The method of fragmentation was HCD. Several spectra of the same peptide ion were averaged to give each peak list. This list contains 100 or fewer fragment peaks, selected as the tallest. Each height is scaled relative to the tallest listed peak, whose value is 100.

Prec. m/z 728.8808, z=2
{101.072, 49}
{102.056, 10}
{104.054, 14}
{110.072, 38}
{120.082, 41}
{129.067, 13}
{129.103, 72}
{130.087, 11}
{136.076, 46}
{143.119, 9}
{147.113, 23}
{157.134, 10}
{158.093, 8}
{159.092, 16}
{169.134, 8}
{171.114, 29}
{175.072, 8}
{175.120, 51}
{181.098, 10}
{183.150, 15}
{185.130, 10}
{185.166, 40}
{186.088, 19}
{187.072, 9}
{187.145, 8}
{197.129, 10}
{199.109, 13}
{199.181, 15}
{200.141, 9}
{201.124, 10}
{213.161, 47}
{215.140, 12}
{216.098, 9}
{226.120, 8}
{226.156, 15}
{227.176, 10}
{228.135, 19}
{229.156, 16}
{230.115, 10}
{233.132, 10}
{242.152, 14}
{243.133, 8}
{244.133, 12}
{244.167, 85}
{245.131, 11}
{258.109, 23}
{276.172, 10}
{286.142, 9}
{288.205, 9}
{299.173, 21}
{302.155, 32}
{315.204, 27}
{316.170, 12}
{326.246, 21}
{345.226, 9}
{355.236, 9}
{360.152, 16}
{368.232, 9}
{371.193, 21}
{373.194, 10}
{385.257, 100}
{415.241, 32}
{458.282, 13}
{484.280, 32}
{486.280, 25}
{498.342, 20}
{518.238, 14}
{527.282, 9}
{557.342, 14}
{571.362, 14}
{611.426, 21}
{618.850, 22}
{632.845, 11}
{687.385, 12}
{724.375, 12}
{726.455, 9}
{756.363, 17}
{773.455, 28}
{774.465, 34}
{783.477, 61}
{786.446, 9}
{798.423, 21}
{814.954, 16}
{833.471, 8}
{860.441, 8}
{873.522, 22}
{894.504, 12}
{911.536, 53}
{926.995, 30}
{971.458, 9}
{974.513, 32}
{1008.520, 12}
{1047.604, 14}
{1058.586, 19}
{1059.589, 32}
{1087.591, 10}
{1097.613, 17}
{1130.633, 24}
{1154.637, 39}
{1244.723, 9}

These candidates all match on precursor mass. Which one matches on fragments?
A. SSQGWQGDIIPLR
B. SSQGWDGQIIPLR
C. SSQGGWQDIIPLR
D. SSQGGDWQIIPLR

A, peptide SSQGWQGDIIPLR. Ion types: b and y; matched: 12 for A, 10 for B, 10 for C and 9 for D.

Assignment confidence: near certain, 99%
Assigned peaks: 385.257 [y(3)], 783.477 [y(7)], 911.536 [y(8)], 175.120 [y(1)], 101.072 [Q immonium], 1154.637 [y(10)], 611.426 [y(5)], 498.342 [y(4)], 1097.613 [y(9)], 159.092 [W immonium], 360.152 [b(4)], 894.504 [y(8)-NH3], 632.845 [y(11)-H2O²⁺], 288.205 [y(2)], 726.455 [y(6)], 286.142 [int GDI], 368.232 [y(3)-NH3], 158.093 [y(1)-NH3], 175.072 [b(2)]